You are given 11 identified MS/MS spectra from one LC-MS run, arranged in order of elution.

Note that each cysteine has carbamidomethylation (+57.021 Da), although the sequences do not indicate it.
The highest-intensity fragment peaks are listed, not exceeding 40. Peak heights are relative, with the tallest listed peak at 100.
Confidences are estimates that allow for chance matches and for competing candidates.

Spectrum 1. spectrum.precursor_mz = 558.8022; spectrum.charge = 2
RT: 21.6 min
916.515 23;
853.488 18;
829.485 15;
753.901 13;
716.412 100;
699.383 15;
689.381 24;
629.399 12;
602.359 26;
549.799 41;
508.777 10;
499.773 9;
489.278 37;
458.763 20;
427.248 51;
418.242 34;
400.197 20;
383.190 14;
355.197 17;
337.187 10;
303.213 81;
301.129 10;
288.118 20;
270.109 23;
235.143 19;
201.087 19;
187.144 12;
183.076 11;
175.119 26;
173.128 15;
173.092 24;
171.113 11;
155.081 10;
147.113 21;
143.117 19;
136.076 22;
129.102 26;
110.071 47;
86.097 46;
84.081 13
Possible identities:
#1 EASINIADKR (prob. 99%)
Peak assignments:
84.081 imm(K-NH3)
86.097 imm(L/I)
173.092 a2
175.119 y1
183.076 b2-H2O
201.087 b2
270.109 b3-H2O
288.118 b3
303.213 y2
383.190 b4-H2O
418.242 y3
458.763 y8^2
489.278 y4
549.799 prec-H2O^2
602.359 y5
699.383 y6-NH3
716.412 y6
829.485 y7
916.515 y8

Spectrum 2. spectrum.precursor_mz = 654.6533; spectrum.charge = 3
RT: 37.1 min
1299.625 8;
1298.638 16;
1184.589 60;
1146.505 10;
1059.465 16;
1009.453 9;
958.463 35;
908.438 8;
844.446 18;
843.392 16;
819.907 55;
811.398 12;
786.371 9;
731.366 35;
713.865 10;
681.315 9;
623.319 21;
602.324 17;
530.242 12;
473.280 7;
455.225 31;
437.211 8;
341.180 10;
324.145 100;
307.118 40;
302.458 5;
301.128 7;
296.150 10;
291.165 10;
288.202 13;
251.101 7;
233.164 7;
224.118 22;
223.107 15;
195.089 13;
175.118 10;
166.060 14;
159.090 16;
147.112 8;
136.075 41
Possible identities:
#1 WHPDKNPENLEEANIR (prob. 99%)
Peak assignments:
159.090 imm(W)
175.118 y1
288.202 y2
296.150 a2
324.145 b2
341.180 internal PDK
455.225 internal PDKN
473.280 y4
602.324 y5
681.315 internal PDKNPE
713.865 y12^2
731.366 y6
811.398 y14-NH3^2
819.907 y14^2
844.446 y7
1184.589 y10
1298.638 y11

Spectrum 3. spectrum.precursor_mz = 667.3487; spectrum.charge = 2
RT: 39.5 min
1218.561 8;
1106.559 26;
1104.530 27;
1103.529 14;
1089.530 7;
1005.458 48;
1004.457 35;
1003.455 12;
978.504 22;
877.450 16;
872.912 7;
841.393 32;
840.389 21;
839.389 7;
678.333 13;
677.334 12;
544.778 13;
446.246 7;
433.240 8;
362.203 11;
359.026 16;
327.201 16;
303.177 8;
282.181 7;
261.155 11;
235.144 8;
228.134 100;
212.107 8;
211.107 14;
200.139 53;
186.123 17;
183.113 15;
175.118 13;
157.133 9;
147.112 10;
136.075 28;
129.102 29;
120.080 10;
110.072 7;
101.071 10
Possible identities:
#1 NIQTSCTLIQR (prob. 99%)
Peak assignments:
101.071 imm(Q)
175.118 y1
200.139 a2
211.107 b2-NH3
228.134 b2
303.177 y2
544.778 y9-H2O^2
877.450 y7
978.504 y8
1089.530 y9-NH3
1106.559 y9

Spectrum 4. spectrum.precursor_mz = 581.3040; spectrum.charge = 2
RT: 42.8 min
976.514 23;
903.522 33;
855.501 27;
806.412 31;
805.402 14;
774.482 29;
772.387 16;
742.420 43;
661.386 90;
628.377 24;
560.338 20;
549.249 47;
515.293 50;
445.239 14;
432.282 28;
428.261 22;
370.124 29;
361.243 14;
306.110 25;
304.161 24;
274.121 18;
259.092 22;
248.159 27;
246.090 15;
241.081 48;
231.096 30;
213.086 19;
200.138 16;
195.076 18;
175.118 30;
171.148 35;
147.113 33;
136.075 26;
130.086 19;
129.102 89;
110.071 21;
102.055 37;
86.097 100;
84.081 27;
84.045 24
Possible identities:
#1 EEELTQALTK (prob. 99%)
Peak assignments:
84.045 imm(E-H2O)
84.081 imm(K-NH3)
86.097 imm(L/I)
102.055 a1
129.102 y1-H2O
130.086 y1-NH3
147.113 y1
231.096 a2
241.081 b2-H2O
248.159 y2
259.092 b2
361.243 y3
370.124 b3-H2O
432.282 y4
560.338 y5
661.386 y6
774.482 y7
903.522 y8

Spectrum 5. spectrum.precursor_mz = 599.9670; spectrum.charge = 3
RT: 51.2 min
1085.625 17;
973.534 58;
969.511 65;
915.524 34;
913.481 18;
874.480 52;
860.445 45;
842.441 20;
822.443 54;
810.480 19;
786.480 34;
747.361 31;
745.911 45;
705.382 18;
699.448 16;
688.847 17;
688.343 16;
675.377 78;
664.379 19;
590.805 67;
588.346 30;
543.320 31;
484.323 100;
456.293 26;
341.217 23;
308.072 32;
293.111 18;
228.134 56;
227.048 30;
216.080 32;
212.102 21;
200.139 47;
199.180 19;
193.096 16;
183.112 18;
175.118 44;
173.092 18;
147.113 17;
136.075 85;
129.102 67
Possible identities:
#1 CM[+15.9949]YELGLESSKPVLR (prob. 99%)
Peak assignments:
136.075 imm(Y)
175.118 y1
308.072 b2
484.323 y4
543.320 y10^2
664.379 y12^2
699.448 y6
745.911 y13^2
786.480 y7
915.524 y8
1085.625 y10
Further peaks fit a co-eluting peptide: NLLLNSVDNAK, charge 2, m/z 600.83; its peaks: y1 147.113, b2 228.134, b3 341.217, y7 747.361, y8 860.445, y9 973.534

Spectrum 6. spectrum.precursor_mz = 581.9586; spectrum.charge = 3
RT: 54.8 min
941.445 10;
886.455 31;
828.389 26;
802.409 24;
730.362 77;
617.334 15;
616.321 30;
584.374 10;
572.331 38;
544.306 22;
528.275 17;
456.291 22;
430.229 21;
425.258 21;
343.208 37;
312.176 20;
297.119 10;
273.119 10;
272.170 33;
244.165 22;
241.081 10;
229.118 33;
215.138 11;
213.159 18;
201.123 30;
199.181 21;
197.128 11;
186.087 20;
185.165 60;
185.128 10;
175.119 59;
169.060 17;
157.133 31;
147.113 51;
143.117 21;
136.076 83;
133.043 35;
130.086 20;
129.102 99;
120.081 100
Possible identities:
#1 AASGQIVACGVNCLAPR (prob. 99%)
Peak assignments:
133.043 imm(C(cam))
175.119 y1
272.170 y2
273.119 internal SGQ
343.208 y3
456.291 y4
528.275 b6
616.321 y5
730.362 y6
886.455 y8

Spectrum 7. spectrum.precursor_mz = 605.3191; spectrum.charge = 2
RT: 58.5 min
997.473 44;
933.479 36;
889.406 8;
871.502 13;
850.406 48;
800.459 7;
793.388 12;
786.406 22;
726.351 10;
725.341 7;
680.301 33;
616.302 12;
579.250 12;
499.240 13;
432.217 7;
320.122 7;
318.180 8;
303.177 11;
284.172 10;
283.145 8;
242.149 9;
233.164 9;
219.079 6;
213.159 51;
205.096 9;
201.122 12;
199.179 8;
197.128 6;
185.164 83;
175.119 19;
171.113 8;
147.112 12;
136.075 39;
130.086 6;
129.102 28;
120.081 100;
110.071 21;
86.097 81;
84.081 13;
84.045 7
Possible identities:
#1 VLFGLTM[+15.9949]EQR (prob. 99%)
Peak assignments:
84.045 imm(E-H2O)
86.097 imm(L/I)
120.081 imm(F)
171.113 internal GL
175.119 y1
185.164 a2
205.096 internal FG
213.159 b2
303.177 y2
318.180 internal LFG
432.217 y3
499.240 y8^2
579.250 y4
616.302 y5-CH4SO
680.301 y5
786.406 y7-CH4SO
793.388 y6
850.406 y7
933.479 y8-CH4SO
997.473 y8

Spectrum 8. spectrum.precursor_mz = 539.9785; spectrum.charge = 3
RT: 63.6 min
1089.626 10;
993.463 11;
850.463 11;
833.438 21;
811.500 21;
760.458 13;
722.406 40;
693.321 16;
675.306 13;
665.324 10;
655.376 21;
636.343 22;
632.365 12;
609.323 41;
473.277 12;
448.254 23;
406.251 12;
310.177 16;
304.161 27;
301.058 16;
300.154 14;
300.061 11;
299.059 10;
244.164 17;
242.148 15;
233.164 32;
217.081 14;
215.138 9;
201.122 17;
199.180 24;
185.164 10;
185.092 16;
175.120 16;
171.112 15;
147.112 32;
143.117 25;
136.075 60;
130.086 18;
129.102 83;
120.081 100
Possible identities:
#1 VKEQGILQLGELYK (prob. 90%)
Peak assignments:
129.102 y1-H2O
130.086 y1-NH3
136.075 imm(Y)
147.112 y1
300.154 internal LGE
310.177 y2
473.277 y8-H2O^2
609.323 y5
655.376 b6
722.406 y6
833.438 y7-NH3
850.463 y7

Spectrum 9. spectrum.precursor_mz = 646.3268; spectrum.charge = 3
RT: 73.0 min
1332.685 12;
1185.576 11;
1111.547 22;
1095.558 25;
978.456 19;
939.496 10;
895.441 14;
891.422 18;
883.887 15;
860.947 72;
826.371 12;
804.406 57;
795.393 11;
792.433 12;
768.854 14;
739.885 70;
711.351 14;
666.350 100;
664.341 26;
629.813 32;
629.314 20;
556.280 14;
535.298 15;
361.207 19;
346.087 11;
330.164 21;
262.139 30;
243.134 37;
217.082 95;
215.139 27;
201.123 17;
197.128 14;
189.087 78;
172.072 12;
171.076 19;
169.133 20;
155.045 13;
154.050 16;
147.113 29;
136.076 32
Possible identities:
#1 SELEFPGVRFEGVEVDK (prob. 90%)
Peak assignments:
147.113 y1
189.087 a2
215.139 internal EL-CO
217.082 b2
243.134 internal EL
262.139 y2
330.164 b3
361.207 y3
629.314 y6-NH3
666.350 y12^2
739.885 y13^2
795.393 y14-H2O^2
804.406 y14^2
860.947 y15^2
Further peaks fit a co-eluting peptide: GNDDDYFGDFKEFNVR, charge 3, m/z 646.61; its peaks: b2 172.072, y4 535.298, y5 664.341, y6 792.433, y9 1111.547

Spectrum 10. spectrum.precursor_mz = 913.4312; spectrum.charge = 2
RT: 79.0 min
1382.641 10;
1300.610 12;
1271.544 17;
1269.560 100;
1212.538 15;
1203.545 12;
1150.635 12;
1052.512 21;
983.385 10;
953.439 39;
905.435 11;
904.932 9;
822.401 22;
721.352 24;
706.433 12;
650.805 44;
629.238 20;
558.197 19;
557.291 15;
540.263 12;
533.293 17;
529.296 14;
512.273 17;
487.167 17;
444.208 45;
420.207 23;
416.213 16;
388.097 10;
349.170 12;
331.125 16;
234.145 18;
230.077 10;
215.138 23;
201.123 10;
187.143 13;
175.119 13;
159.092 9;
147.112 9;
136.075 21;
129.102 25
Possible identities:
#1 ITDNIGCVMTGMIADSK (prob. 99%)
Peak assignments:
129.102 y1-H2O
147.112 y1
187.143 a2
215.138 b2
230.077 internal DN
234.145 y2
331.125 internal TDN
349.170 y3
416.213 a4
420.207 y4
444.208 b4
529.296 a5
533.293 y5
540.263 b5-NH3
557.291 b5
721.352 y7
822.401 y8
953.439 y9
1052.512 y10
1212.538 y11
1269.560 y12
1382.641 y13

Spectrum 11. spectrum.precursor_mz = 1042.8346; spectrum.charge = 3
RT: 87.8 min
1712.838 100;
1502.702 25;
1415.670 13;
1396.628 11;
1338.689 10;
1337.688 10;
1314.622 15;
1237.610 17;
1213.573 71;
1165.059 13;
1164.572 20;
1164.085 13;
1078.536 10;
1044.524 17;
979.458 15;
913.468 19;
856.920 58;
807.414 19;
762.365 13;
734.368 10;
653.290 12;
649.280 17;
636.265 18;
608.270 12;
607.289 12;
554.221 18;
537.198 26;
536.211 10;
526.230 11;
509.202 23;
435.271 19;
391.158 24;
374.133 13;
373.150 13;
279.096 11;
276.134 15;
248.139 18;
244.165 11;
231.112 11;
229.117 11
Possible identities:
#1 QFDYVFGDLTDIPISTTPHGDAWDFIR (prob. 99%)
Peak assignments:
229.117 internal DL
248.139 a2
276.134 b2
279.096 internal DY
373.150 b3-H2O
374.133 b3-NH3
391.158 b3
435.271 y3
526.230 a4
536.211 b4-H2O
537.198 b4-NH3
554.221 b4
607.289 y10^2
636.265 b5-NH3
653.290 b5
807.414 y6
856.920 y15^2
913.468 y16^2
979.458 y8
1164.085 y21^2
1213.573 y10
1237.610 y22^2
1314.622 y11
1396.628 b12-H2O
1415.670 y12
1502.702 y13
1712.838 y15

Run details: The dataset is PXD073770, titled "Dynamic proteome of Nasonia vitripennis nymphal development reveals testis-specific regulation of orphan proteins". Species of origin: Nasonia vitripennis. The digesting enzyme was trypsin. Instrument: Q Exactive HF.